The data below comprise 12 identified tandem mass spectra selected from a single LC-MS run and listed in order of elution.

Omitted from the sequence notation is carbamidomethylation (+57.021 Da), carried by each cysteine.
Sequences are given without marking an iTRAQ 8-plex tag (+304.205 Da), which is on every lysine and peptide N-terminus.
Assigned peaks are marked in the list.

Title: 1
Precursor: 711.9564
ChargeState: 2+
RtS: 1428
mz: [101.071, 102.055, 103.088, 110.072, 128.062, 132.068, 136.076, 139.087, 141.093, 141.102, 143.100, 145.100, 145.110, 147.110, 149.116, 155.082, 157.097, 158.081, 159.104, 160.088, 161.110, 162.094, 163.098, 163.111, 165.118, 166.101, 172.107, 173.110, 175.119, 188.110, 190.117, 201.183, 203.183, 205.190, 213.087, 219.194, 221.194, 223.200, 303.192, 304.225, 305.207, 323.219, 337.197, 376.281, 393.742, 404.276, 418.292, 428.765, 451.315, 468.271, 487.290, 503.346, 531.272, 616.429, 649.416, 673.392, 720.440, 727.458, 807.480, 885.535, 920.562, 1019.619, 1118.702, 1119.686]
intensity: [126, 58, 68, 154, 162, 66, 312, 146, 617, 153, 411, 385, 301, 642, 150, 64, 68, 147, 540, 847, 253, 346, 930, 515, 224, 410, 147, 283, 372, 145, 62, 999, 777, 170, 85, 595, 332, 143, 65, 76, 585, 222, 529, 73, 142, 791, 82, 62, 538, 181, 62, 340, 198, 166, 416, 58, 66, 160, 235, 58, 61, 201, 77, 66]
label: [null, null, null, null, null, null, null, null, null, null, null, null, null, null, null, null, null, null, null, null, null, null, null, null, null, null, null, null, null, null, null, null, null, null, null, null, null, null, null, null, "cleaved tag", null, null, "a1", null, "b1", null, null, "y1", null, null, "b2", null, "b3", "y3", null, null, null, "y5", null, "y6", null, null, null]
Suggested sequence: VVISAPTK, probable
PTMs: only the fixed ones | Elemental formula: C51[13C]14H115N15[15N]2O17 | Mass error: -6.0 ppm | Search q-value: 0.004 | Measured neutral mass: 1421.898 Da

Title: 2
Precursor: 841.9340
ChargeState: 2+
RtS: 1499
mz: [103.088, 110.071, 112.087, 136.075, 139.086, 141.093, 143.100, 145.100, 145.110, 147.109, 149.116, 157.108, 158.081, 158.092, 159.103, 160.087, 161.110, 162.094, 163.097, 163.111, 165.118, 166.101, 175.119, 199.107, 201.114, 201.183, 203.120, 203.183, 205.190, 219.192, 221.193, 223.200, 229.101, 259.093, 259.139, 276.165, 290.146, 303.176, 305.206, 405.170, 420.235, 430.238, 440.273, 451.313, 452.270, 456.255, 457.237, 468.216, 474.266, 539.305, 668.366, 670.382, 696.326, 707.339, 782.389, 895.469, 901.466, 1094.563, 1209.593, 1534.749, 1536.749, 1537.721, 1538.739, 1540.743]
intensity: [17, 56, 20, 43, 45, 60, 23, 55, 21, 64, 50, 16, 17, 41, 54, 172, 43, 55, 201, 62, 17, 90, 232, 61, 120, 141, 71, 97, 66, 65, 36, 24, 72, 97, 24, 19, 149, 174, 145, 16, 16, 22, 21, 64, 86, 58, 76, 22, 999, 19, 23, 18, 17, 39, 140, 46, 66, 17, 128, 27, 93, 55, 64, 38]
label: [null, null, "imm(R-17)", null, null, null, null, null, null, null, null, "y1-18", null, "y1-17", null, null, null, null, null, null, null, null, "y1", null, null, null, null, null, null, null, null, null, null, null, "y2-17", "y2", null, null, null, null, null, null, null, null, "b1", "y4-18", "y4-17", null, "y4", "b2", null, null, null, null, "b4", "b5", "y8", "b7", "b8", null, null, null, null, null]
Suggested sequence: FSQDLAQDPTTR, secure
PTMs: only the fixed ones | Elemental formula: C65[13C]7H115N20[15N]O25 | Mass error: -2.6 ppm | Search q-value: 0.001 | Measured neutral mass: 1681.853 Da

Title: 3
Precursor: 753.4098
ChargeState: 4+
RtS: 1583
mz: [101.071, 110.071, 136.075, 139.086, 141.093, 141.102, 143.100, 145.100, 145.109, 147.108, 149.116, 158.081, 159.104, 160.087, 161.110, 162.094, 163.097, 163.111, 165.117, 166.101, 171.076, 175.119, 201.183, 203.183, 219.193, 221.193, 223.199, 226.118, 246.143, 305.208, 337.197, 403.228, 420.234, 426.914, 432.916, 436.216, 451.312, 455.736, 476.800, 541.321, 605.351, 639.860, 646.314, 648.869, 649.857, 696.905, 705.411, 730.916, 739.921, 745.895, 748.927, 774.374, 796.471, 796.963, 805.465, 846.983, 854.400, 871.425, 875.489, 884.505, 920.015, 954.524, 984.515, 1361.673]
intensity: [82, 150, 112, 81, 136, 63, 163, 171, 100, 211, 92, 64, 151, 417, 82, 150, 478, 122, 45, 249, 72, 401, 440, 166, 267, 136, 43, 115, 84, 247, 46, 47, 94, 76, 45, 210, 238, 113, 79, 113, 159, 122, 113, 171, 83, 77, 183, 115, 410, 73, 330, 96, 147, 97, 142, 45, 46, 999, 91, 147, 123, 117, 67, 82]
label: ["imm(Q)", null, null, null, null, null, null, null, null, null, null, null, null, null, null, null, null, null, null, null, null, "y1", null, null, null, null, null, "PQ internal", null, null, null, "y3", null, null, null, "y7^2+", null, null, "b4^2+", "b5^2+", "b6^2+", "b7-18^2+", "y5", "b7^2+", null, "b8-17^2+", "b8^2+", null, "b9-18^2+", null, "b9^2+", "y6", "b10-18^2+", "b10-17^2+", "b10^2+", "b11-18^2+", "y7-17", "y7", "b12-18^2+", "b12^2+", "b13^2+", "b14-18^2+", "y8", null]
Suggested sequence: GTGKEQSISITGASTLPQNEVER, secure
PTMs: only the fixed ones | Elemental formula: C113[13C]14H216N36[15N]2O45 | Mass error: -3.0 ppm | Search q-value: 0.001 | Measured neutral mass: 3009.610 Da

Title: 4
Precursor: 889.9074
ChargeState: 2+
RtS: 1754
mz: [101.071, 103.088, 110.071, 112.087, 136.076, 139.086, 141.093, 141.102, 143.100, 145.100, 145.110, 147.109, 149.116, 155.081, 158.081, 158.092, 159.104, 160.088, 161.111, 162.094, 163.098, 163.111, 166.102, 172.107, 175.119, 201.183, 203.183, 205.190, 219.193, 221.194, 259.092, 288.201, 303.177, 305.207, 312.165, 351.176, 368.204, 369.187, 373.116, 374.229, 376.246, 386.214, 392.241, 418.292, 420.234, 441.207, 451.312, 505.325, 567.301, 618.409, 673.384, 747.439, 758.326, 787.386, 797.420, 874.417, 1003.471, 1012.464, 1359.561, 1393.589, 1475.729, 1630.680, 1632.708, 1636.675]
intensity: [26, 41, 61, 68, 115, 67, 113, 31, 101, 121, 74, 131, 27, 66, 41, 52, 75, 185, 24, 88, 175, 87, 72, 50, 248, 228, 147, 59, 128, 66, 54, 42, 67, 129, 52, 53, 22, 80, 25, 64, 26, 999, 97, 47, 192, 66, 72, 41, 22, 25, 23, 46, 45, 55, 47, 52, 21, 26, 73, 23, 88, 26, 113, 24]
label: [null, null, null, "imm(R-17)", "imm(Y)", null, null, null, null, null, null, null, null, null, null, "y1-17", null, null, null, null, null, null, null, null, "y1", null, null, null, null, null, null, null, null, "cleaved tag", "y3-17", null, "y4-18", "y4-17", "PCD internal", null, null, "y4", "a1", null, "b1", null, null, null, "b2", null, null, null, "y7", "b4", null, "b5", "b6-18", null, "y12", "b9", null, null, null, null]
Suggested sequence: DFGYSFPCDGPGR, secure
PTMs: only the fixed ones | Elemental formula: C72[13C]7H111N20[15N]O24S | Mass error: -1.9 ppm | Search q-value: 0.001 | Measured neutral mass: 1777.800 Da

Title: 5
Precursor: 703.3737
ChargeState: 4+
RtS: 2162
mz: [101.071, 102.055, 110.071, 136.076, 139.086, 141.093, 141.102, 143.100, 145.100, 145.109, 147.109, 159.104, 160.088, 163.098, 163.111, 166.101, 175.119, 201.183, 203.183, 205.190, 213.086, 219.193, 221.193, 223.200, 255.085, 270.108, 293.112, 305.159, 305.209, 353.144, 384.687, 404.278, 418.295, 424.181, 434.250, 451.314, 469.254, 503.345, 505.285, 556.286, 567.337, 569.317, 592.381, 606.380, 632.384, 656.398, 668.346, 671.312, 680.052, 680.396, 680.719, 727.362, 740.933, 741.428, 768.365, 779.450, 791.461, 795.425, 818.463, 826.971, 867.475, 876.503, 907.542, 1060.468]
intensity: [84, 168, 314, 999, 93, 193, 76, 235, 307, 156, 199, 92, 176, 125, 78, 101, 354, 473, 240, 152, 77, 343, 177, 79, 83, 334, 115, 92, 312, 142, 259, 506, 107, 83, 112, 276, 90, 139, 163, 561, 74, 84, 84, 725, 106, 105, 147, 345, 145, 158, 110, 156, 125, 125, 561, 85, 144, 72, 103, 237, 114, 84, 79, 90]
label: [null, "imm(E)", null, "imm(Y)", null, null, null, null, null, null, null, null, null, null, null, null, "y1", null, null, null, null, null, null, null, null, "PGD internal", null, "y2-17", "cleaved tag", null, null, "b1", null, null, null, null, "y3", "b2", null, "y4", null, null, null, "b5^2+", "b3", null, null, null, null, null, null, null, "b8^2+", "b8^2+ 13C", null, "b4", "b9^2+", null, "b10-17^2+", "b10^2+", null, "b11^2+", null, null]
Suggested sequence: VVEFKPGDTAVYEPNSFFR, secure
PTMs: only the fixed ones | Elemental formula: C117[13C]14H196N30[15N]2O36 | Mass error: -8.7 ppm | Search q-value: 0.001 | Measured neutral mass: 2809.466 Da

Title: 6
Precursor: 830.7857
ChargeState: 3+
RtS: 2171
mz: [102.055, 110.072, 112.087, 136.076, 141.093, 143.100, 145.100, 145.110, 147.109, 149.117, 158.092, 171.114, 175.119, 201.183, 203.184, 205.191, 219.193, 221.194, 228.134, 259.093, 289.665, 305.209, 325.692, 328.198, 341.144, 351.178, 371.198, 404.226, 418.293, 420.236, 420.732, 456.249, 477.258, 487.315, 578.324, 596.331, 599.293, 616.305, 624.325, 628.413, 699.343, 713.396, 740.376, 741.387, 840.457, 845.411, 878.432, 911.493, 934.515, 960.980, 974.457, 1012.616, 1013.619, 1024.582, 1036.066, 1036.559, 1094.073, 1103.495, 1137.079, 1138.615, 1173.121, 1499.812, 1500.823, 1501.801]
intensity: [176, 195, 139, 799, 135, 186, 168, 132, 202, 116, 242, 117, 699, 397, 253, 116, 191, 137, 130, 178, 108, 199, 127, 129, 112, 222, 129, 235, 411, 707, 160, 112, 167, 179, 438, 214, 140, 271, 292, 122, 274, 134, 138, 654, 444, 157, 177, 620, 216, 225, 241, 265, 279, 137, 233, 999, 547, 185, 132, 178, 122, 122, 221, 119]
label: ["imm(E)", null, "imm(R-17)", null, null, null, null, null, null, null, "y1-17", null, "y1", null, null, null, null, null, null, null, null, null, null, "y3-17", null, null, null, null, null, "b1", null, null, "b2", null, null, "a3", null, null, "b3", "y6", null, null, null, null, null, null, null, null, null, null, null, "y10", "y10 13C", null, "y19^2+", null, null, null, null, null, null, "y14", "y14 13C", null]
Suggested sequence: DGFPNRPENFPTSVGLIGLR, probable
PTMs: only the fixed ones | Elemental formula: C105[13C]7H176N31[15N]O32 | Mass error: +0.8 ppm | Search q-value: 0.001 | Measured neutral mass: 2489.335 Da

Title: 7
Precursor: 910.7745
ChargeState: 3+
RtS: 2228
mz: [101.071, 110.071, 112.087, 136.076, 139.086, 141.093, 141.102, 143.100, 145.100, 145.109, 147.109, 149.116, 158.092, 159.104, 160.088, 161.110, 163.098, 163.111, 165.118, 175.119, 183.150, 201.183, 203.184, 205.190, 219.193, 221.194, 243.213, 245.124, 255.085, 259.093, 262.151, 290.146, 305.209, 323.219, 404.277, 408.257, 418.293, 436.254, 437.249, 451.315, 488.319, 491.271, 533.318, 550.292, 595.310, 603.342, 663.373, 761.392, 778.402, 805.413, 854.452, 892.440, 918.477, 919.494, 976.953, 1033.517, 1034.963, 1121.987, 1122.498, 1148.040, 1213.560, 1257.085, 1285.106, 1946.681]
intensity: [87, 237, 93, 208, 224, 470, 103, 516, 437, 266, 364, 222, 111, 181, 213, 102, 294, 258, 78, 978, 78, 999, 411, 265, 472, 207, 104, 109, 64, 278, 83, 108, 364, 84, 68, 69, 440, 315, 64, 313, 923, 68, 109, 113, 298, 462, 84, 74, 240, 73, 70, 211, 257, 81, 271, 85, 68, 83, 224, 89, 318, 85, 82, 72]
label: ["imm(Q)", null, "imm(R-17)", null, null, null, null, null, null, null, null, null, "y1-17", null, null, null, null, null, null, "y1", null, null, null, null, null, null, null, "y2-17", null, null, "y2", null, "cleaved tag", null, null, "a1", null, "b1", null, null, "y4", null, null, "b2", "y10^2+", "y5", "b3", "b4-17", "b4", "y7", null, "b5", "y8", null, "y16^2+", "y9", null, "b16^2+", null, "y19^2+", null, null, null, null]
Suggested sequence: MNLDNFQVCDRDLSDDLLSR, secure
PTMs: only the fixed ones | Elemental formula: C106[13C]7H184N33[15N]O40S2 | Mass error: -1.4 ppm | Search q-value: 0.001 | Measured neutral mass: 2729.302 Da

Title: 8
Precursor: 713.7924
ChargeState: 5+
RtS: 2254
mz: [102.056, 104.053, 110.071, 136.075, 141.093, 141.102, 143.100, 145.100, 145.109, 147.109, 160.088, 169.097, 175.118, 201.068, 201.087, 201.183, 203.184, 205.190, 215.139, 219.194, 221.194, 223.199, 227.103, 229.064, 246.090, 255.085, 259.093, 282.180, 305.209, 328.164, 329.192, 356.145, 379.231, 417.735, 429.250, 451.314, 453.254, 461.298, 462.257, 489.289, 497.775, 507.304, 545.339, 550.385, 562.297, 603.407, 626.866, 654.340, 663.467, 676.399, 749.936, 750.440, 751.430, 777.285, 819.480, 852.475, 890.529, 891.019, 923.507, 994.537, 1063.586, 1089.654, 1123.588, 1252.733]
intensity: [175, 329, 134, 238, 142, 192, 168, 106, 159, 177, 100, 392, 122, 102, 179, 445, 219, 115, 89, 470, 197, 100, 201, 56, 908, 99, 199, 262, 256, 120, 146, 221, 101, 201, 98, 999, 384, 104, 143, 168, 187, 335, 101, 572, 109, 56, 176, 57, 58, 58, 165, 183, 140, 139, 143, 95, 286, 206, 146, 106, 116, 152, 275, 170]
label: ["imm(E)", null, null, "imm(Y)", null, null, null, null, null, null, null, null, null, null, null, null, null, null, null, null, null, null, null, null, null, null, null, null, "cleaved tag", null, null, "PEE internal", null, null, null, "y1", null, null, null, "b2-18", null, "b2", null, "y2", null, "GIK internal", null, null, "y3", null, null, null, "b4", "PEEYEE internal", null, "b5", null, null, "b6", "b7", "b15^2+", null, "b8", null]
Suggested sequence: TTPFTAAEIASEGIKPEEYEEIVK, probable
PTMs: only the fixed ones | Elemental formula: C140[13C]21H258N35[15N]3O51 | Mass error: -3.4 ppm | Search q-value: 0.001 | Measured neutral mass: 3563.926 Da

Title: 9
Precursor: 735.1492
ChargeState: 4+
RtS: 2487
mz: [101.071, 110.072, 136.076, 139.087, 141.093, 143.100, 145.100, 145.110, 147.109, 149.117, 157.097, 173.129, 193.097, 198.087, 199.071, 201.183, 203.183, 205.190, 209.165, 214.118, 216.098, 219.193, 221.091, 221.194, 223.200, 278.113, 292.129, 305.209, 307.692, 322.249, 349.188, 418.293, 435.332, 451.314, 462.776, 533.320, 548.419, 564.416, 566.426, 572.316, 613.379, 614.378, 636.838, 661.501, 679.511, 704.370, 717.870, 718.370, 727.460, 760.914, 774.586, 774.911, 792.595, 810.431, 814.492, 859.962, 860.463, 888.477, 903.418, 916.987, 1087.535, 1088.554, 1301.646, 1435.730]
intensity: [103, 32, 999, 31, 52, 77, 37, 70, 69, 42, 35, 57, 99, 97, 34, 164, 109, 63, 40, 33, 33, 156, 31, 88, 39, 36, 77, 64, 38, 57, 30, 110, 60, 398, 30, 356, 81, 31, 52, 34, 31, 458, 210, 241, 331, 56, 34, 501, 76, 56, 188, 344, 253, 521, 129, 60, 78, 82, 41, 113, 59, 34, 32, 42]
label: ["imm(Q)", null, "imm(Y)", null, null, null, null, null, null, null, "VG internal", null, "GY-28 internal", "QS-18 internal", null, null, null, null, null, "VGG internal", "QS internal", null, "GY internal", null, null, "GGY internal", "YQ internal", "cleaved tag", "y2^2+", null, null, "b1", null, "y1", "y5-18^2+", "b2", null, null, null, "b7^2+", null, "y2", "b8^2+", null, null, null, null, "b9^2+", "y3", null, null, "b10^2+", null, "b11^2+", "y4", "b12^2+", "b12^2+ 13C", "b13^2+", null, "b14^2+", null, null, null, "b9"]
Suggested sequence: IDPDRIEEYIAVGGYQSLYK, secure
PTMs: only the fixed ones | Elemental formula: C120[13C]14H209N31[15N]2O40 | Mass error: -2.3 ppm | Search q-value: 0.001 | Measured neutral mass: 2936.568 Da

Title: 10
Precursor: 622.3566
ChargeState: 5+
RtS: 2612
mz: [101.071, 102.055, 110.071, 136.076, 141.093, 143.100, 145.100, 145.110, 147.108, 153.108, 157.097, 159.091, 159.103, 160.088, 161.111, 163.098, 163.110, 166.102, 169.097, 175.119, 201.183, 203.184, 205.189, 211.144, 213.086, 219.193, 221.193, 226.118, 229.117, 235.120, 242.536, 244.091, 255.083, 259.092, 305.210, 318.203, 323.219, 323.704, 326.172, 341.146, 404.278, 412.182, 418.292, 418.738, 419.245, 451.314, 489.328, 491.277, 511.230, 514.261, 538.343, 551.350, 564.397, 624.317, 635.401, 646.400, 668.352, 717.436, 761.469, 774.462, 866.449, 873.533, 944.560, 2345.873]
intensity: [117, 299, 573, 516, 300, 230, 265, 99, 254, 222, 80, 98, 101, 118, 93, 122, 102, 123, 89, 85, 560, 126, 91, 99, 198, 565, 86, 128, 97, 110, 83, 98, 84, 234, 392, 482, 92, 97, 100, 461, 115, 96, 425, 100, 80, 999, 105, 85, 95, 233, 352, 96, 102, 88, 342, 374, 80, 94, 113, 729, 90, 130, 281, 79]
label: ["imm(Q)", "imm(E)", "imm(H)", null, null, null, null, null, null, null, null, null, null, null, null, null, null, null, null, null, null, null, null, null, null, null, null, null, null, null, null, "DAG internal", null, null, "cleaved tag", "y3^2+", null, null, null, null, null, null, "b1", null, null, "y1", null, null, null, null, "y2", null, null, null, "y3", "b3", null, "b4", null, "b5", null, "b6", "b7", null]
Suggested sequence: LLDAGVAPQDIPLPHEFILEPSK, probable
PTMs: only the fixed ones | Elemental formula: C130[13C]14H231N33[15N]2O40 | Mass error: -2.0 ppm | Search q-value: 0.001 | Measured neutral mass: 3106.747 Da

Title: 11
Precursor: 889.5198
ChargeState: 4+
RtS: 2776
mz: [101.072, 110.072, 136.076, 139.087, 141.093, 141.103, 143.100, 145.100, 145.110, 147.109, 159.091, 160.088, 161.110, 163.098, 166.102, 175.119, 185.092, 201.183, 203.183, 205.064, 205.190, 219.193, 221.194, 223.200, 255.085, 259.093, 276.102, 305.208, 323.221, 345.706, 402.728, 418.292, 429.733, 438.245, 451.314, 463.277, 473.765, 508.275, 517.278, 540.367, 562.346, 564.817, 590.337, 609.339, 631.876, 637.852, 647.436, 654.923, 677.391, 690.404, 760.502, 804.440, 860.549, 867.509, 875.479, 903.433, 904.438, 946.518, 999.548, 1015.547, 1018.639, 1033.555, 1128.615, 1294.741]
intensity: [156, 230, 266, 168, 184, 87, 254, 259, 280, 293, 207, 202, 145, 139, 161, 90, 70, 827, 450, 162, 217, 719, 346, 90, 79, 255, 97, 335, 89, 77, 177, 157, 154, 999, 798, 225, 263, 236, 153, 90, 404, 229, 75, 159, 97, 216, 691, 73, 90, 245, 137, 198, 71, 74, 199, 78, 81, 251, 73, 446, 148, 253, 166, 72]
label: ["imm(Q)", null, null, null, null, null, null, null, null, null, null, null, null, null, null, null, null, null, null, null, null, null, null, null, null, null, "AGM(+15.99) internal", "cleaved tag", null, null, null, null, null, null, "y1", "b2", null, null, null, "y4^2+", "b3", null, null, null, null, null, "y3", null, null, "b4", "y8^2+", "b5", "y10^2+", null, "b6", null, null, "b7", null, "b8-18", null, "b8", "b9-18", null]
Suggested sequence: SAVQNAASIAGM(+15.99)VLTTEALVVEKPVK, probable
PTMs: oxidation on M12 | Elemental formula: C136[13C]21H272N39[15N]3O47S | Mass error: -0.6 ppm | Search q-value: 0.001 | Measured neutral mass: 3554.050 Da

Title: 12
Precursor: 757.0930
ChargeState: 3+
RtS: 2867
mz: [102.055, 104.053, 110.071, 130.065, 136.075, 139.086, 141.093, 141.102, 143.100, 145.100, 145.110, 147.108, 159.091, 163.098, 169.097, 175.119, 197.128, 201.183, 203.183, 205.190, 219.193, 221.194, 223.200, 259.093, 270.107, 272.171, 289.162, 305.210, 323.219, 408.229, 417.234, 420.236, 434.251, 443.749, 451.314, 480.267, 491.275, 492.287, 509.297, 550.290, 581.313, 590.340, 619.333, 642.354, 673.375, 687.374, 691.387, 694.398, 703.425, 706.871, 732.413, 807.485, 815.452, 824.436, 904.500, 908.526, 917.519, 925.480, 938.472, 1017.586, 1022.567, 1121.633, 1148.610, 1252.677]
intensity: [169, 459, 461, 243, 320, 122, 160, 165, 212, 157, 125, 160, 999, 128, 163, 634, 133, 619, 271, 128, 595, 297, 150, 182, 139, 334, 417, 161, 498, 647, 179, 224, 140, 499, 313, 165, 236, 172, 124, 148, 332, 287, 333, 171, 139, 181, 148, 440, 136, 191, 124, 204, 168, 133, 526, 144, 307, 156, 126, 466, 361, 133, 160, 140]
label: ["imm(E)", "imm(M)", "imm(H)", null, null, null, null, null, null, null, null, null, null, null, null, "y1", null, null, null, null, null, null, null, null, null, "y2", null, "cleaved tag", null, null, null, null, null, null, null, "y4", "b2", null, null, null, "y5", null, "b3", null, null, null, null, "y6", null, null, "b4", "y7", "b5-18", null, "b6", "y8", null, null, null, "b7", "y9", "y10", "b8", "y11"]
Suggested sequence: GEQLTALMVNTILTAHPR, secure
PTMs: only the fixed ones | Elemental formula: C92[13C]7H169N28[15N]O29S | Mass error: +0.2 ppm | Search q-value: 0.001 | Measured neutral mass: 2268.257 Da

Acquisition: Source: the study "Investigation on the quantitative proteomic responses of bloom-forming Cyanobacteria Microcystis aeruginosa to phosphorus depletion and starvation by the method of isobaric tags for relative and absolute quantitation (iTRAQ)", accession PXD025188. Sample source (organism): Microcystis aeruginosa. Recorded for this sample: strain: FACHB-905; material: cells; medium: BG-11 with varied phosphorus; time: 7 days; mixed conditions: phosphorus 5.4 mg/L (2 replicates), 0.054 mg/L (3 replicates), 0 mg/L (3 replicates); fraction: SCX fraction 10. Proteolysis: trypsin. These are HCD spectra acquired on Q Exactive HF.